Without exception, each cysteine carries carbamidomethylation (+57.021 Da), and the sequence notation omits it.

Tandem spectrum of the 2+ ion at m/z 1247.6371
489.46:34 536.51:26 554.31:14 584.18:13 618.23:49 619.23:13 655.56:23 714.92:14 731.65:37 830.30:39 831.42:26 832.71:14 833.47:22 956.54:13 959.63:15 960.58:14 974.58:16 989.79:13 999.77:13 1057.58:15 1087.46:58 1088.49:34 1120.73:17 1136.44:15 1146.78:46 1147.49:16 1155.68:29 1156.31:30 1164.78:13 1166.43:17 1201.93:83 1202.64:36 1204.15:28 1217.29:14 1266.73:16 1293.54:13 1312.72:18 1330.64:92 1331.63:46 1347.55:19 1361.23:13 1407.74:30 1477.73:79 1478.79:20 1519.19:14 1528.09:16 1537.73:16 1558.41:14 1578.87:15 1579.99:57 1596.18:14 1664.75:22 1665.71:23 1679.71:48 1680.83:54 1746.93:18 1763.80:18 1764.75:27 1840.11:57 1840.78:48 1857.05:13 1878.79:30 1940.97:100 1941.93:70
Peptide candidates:
#1 ALAGAGLTCTTFENGAEVLEALASK (confidence 99%)
Modifications: only the fixed ones
Formula: C107H176N28O38S
Precursor error: +7.0 ppm
Share of listed intensity explained: 65%
Bond coverage: 14 of 24
Measured neutral mass: 2493.260 Da
Stretches of unproven order: A1-L2, A3-L7, G15-A16, A21-K25
Assignments: y5 = 489.46, y6 = 618.23, y7 = 731.65, y8 = 830.30, y9 = 959.63, y11 = 1087.46, y12 = 1201.93, y13 = 1330.64, y14 = 1477.73, y15 = 1578.87, y16 = 1679.71, y17 = 1840.11, y18 = 1940.97, y23²⁺ = 1155.68, b7 = 554.31, b8 = 655.56, b12 = 1164.78, b13 = 1293.54, b14 = 1407.74, b17 = 1664.75, b18 = 1763.80, y13-H2O = 1312.72, b7-H2O = 536.51, b18-NH3 = 1746.93, y6+i = 619.23, y8+i = 831.42, y11+i = 1088.49, y13+i = 1331.63, y14+i = 1478.79, b17+i = 1665.71, y16+i = 1680.83, y18+i = 1941.93

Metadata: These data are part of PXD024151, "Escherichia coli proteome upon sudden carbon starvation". Organism: Escherichia coli. Sample conditions: material: cells. Protein cleavage by trypsin. Fragment spectra were generated by CID and measured on LTQ Orbitrap Elite. The fragment scans are low resolution (about ±0.5 m/z).